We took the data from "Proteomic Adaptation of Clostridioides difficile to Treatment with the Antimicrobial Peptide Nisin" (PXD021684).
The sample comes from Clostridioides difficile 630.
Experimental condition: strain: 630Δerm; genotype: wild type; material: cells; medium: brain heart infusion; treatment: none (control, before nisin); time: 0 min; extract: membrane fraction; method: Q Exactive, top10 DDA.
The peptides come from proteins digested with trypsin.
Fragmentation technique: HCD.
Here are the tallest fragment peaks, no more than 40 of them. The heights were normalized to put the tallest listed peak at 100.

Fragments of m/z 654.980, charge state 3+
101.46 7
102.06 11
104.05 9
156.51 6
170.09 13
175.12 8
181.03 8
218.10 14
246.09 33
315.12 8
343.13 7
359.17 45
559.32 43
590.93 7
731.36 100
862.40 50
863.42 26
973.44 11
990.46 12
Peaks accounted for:
y1: 175.12
y5: 559.32
y7: 731.36
y8: 862.40
y9: 990.46
b2: 246.09
b3: 359.17
y9-NH3: 973.44
a2: 218.10
imm E: 102.06
imm M: 104.05
Peptide matches:
  NMLLGSDLEQMGDAELAR, probability 90%
Modified residues: none | Theoretical neutral mass: 1961.9187 Da | Intensity explained: 80% | Bonds covered: 7 of 17 | Organism: Clostridioides difficile | Precursor neutral mass: 1961.918 Da | Order taken from the database: N1-M2, L4-E9, G12-D13, A14-A17